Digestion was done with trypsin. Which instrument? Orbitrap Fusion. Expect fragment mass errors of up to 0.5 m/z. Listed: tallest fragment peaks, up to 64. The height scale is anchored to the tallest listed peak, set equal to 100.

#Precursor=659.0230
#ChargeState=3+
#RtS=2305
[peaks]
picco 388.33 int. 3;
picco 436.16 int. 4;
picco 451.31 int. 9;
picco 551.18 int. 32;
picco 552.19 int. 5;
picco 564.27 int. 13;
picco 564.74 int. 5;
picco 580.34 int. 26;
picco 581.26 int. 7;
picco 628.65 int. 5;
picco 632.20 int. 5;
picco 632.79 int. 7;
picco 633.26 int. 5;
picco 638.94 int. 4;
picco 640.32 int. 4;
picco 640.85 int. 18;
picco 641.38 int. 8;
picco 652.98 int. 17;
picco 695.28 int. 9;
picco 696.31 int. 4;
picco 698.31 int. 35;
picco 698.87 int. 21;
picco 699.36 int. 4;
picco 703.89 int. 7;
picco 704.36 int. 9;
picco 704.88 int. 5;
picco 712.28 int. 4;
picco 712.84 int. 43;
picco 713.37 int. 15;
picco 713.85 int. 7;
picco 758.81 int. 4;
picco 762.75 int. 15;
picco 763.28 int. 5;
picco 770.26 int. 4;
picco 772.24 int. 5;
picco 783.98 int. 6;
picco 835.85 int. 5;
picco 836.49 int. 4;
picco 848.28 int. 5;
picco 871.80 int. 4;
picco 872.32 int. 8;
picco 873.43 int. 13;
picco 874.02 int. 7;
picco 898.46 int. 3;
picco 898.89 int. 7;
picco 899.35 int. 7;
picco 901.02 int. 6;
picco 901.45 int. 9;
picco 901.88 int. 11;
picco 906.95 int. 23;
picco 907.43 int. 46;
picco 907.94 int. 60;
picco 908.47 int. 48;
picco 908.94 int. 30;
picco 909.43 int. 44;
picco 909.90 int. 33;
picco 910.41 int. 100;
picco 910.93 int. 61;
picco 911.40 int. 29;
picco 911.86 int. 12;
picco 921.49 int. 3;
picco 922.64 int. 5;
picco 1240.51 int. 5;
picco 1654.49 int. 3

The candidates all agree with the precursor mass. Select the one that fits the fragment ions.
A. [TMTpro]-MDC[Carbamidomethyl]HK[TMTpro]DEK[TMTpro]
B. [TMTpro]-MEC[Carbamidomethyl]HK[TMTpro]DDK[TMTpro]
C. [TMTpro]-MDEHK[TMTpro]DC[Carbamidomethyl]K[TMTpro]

Candidate A. Matching b and y ions: 13 for A, 5 for B and 7 for C.

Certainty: 99%
Ion assignments: y1 (451.31); y2 (580.34); y3 (695.28); y4^2 (564.27); y5^2 (632.79); y6^2 (712.84); y7^2 (770.26); b1 (436.16); b2 (551.18); b4 (848.28); b5^2 (640.85); b6^2 (698.31); b7^2 (762.75); y6-H2O^2 (703.89); p-H2O^3 (652.98); b2 iso1 (552.19); y2 iso1 (581.26); y3 iso1 (696.31)